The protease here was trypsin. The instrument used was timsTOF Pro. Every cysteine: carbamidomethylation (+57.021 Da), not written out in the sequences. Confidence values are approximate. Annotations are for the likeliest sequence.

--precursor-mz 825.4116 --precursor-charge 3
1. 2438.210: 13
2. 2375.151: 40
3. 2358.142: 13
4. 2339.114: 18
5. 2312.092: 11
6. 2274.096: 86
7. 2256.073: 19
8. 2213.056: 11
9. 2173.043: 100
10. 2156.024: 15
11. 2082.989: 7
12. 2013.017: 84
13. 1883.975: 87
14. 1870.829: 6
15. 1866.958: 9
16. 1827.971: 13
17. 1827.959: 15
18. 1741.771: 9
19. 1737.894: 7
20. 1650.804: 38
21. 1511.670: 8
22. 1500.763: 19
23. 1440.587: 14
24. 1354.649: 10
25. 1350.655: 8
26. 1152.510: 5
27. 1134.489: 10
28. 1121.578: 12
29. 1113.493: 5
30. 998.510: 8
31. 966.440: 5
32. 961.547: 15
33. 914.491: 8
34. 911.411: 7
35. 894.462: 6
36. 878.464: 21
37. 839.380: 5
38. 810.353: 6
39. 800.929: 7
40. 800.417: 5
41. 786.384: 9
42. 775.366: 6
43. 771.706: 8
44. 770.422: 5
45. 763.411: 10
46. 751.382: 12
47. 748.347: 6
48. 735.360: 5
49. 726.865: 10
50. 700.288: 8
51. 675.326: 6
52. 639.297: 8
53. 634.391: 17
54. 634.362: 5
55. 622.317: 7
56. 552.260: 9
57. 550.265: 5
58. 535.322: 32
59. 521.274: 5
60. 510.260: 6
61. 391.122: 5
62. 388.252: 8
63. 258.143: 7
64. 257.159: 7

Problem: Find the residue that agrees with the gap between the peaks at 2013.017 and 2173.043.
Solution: The gap equals 160.026 and corresponds to cysteine (C) with carbamidomethylation, which has a residue mass of 160.031.

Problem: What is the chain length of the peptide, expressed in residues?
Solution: 23 residues.

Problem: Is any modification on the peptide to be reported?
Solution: Modifications to report: none.

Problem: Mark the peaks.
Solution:
2173.04,y20
1883.98,y18
2274.10,y21
2013.02,y19
2375.15,y22
535.32,y4
878.46,y16^2
1500.76,y13
2256.07,y21-H2O
634.39,y5
2156.02,y20-NH3
961.55,y9
2358.14,y22-NH3
1121.58,y10
1741.77,b17
1866.96,y18-NH3
388.25,y3
998.51,y19-NH3^2
258.14,y2-NH3
257.16,y2-H2O
1737.89,y16-H2O
800.42,y14^2

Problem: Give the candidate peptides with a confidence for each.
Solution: {"VTTCEGAGVVHLECGNGVVFLQK": "very strong"}

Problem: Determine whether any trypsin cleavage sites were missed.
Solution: No.